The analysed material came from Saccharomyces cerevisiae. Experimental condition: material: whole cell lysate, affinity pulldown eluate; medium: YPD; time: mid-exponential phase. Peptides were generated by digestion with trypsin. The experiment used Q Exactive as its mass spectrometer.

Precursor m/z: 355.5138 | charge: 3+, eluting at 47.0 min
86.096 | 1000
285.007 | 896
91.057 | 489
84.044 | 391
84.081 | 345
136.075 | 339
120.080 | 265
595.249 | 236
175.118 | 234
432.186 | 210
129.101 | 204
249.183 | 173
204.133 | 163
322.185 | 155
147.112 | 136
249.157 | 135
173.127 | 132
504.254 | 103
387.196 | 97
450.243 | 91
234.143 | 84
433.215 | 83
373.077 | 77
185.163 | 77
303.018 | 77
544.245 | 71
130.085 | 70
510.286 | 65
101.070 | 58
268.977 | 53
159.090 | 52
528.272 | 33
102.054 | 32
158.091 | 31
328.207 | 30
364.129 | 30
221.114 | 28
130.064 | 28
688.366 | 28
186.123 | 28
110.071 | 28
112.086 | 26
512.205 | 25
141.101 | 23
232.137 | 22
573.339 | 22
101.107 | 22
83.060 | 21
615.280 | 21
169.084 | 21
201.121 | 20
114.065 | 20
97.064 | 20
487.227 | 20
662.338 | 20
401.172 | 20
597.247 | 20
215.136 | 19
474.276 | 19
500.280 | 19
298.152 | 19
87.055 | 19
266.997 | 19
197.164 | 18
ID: KWDGQQFR, highly likely, 90%
Elemental formula: C48H69N15O13 | Calculated mass: 1063.5199 Da | Error: -0.3 ppm | Cleavages seen: 4 of 7 | Protein match: ATP-dependent RNA helicase DOB1 (MTR4, P47047) | Measured neutral mass: 1063.520 Da | Stretches of unproven order: K1-G4
Fragment matches: 84.044 (immonium Q-NH3), 84.081 (immonium K-NH3), 101.070 (immonium Q), 101.107 (a1), 112.086 (immonium R-NH3), 120.080 (immonium F), 158.091 (y1-NH3), 159.090 (immonium W), 175.118 (y1), 298.152 (b2-NH3), 322.185 (y2), 433.215 (y3-NH3), 450.243 (y3), 487.227 (b4), 615.280 (b5)